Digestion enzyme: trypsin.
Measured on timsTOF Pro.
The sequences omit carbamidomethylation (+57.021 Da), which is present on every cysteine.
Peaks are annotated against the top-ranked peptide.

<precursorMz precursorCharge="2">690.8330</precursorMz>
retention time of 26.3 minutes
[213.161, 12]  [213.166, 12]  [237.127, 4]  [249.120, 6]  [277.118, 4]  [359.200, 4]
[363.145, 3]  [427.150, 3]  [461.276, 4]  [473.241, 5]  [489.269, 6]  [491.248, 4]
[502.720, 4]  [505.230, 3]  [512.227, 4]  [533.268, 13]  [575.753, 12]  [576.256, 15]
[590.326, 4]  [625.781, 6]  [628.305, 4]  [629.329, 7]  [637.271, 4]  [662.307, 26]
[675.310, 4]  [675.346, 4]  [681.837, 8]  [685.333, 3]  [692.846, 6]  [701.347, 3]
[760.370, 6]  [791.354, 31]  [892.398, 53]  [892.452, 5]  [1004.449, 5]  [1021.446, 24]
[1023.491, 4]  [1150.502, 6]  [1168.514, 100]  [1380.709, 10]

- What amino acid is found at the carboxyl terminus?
  Arginine, R.

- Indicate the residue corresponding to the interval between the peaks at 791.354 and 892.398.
  Observed 101.044, residue mass 101.048, matched to threonine (T).

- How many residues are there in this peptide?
  A total of 12 residues.

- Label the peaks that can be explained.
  [(213.16, "b2"), (277.12, "FE internal"), (461.28, "a4"), (489.27, "b4"), (502.72, "y9-NH3(2+)"), (533.27, "y5"), (575.75, "y10-H2O(2+)"), (576.26, "y10-NH3(2+)"), (590.33, "b5"), (625.78, "y11-NH3(2+)"), (662.31, "y6"), (681.84, "precursor-H2O(2+)"), (701.35, "b6-H2O"), (791.35, "y7"), (892.40, "y8"), (1021.45, "y9"), (1150.50, "y10-H2O"), (1168.51, "y10")]

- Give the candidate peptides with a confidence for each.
  IVFETEEETGAR
Confidence: secure, 99%